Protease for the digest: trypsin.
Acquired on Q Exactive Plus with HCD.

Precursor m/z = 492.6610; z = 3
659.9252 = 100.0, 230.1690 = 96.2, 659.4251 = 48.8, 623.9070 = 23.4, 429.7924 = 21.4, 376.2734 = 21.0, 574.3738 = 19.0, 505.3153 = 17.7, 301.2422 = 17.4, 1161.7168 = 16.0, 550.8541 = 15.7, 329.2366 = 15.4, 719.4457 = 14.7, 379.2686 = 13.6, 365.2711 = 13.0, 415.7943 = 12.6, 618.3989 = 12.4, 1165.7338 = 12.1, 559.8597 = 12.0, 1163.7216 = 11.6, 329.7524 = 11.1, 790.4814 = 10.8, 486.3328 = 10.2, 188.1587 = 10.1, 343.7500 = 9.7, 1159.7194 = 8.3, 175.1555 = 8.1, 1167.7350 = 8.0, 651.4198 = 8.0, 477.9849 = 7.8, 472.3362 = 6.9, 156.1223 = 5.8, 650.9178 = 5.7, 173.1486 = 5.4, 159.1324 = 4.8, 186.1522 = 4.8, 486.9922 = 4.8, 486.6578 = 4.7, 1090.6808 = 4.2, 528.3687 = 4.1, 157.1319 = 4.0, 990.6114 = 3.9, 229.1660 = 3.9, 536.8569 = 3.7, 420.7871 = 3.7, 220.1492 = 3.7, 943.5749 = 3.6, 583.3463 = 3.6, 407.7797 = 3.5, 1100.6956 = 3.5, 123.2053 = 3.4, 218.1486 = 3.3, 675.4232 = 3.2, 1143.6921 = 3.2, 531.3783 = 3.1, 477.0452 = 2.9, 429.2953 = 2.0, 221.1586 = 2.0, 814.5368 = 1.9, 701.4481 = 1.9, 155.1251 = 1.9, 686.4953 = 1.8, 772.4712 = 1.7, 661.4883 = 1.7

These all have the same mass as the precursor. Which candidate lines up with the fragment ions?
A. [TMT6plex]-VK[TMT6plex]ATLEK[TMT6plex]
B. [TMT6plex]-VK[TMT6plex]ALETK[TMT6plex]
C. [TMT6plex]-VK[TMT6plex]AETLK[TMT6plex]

Answer: A
b and y ions with a match: 14 for A, 10 for B and 10 for C.

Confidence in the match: 99%
Annotation: {"tag ion": 230.17, "a1": 301.24, "b1": 329.24, "b2^2": 343.75, "y1": 376.27, "b3^2": 379.27, "b4-H2O^2": 420.79, "b4^2": 429.79, "b5^2": 486.33, "prec-H2O^3": 486.66, "prec-H2O^3 M+1": 486.99, "y2": 505.32, "b6^2": 550.85, "y6^2": 574.37, "y3": 618.40, "b2": 686.50, "y4": 719.45, "y5-H2O": 772.47, "y5": 790.48, "b6": 1100.70}